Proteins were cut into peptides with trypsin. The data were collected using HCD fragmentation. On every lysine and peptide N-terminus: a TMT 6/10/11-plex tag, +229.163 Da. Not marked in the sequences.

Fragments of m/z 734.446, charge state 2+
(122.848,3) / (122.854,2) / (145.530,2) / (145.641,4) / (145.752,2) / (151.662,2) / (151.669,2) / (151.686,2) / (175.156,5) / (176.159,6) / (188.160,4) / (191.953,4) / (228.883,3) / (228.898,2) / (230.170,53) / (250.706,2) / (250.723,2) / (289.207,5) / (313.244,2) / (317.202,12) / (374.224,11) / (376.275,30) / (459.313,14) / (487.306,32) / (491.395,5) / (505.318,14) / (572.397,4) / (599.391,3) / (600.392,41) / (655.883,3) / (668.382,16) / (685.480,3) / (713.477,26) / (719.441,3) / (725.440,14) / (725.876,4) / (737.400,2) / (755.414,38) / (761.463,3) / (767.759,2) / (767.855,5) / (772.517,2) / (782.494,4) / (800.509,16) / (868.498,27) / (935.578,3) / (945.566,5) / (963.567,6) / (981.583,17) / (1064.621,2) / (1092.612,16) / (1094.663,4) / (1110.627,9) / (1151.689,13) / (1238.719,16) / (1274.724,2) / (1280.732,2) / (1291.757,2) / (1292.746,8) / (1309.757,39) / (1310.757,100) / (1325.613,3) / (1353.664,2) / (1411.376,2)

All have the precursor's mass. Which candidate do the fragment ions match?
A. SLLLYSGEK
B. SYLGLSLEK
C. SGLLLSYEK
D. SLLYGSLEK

C
Counting the matched b and y ions gives 6 for A, 6 for B, 16 for C and 6 for D.

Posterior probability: 99%
Matched peaks: 376.275 y1 | 505.318 y2 | 668.382 y3 | 755.414 y4 | 868.498 y5 | 981.583 y6 | 1094.663 y7 | 1151.689 y8 | 317.202 b1 | 374.224 b2 | 487.306 b3 | 600.392 b4 | 713.477 b5 | 800.509 b6 | 963.567 b7 | 1092.612 b8 | 737.400 y4-H2O | 782.494 b6-H2O | 945.566 b7-H2O | 289.207 a1 | 459.313 a3 | 572.397 a4 | 685.480 a5 | 772.517 a6 | 935.578 a7 | 1064.621 a8 | 725.440 precursor-H2O 2+ | 230.170 tag ion